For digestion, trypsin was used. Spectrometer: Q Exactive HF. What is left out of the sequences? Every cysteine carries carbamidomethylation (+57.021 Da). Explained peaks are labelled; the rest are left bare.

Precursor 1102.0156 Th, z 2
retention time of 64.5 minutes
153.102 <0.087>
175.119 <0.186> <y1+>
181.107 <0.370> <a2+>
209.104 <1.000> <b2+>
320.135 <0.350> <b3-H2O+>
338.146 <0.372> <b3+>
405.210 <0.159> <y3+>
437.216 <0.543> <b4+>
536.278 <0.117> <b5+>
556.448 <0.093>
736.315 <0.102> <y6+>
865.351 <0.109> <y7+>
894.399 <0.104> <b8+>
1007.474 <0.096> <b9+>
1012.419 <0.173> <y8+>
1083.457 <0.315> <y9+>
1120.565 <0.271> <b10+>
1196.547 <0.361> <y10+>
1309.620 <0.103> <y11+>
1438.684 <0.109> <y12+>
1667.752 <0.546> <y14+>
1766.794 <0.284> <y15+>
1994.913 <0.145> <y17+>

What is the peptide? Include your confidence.
HAEVVNDEIIAFESEDTER, 99%